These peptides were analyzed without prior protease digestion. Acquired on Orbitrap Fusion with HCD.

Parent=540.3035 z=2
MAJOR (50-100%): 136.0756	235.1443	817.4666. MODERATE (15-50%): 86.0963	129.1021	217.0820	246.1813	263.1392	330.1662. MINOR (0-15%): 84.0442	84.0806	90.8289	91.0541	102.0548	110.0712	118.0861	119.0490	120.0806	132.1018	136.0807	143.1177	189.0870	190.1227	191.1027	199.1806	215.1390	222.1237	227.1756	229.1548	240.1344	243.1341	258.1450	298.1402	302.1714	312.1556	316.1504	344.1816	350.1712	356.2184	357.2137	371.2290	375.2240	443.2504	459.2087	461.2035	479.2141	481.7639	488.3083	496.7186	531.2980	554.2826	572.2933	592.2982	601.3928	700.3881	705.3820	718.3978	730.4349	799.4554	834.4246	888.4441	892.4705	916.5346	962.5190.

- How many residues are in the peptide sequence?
  9 residues in total.

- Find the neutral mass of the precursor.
  1078.592 Da = 2 × (m/z − 1.00728).

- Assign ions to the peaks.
  136.0756 (imm Y) | 817.4666 (y7) | 235.1443 (a2) | 263.1392 (b2) | 217.0820 (internal SE) | 86.0963 (imm L/I) | 330.1662 (internal SEI) | 246.1813 (y2) | 240.1344 (internal EK-H2O) | 84.0806 (imm K-NH3) | 481.7639 (b8(2+)) | 531.2980 (p-H2O(2+)) | 488.3083 (y4) | 601.3928 (y5) | 375.2240 (y3) | 834.4246 (b7) | 916.5346 (y8) | 443.2504 (internal SEIL) | 189.0870 (internal SE-CO) | 962.5190 (b8) | 243.1341 (internal EI) | 357.2137 (y3-H2O) | 118.0861 (y1) | 258.1450 (internal EK) | 730.4349 (y6) | 799.4554 (y7-H2O) | 227.1756 (internal IL) | 592.2982 (b5) | 356.2184 (internal EIL) | 215.1390 (internal EI-CO) | 350.1712 (b3) | 199.1806 (internal IL-CO) | 371.2290 (internal LEK) | 479.2141 (b4) | 705.3820 (b6) | 229.1548 (y2-NH3) | 312.1556 (internal SEI-H2O) | 102.0548 (imm E) | 461.2035 (b4-H2O) | 298.1402 (internal VSE-H2O) | 84.0442 (imm E-H2O) | 316.1504 (internal VSE)

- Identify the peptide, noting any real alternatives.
  YVSEILEKV (confidence 0.99)

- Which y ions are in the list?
  y1, y2, y3, y4, y5, y6, y7 and y8.

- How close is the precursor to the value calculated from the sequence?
  Computed m/z 540.3028, giving +1.3 ppm error.